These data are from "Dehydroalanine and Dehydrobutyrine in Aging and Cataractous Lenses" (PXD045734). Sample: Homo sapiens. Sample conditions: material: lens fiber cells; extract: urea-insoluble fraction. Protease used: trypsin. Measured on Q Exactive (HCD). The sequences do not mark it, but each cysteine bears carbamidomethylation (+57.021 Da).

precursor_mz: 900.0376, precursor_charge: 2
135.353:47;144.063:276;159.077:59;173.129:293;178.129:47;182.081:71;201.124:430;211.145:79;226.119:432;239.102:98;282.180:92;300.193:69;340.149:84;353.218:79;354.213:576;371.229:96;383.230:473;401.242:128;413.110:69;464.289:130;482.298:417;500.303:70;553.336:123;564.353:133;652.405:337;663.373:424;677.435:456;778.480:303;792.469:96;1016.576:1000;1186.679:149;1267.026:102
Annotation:
* 159.08 = int(TG)
* 173.13 = a2
* 182.08 = y1
* 201.12 = b2
* 211.15 = int(IP)
* 226.12 = int(PQ)
* 239.10 = y2
* 282.18 = b3-H2O
* 300.19 = b3
* 340.15 = y3
* 354.21 = int(PQK)
* 371.23 = int(TVLG)
* 383.23 = b4-H2O
* 401.24 = b4
* 482.30 = b5-H2O
* 500.30 = b5
* 564.35 = int(PQKPI)
* 652.41 = b7-H2O
* 663.37 = y6
* 677.44 = int(PQKPII)
* 1016.58 = y9
* 1186.68 = y11
Match: SLVTVLGIPQKPIITGY
Estimated confidence: confident
Mods: none
Theoretical neutral mass: 1798.0604 Da
Mass error: +0.1 ppm
Cleavages seen: 10 of 16
From protein: Cell adhesion molecule 3 (CADM3, Q8N126)
Species: Homo sapiens
Precursor neutral mass: 1798.061 Da
Cleavage: one end was not made by the enzyme
Order taken from the database: S1-L2, G7-I8, P9-K11, P12-I14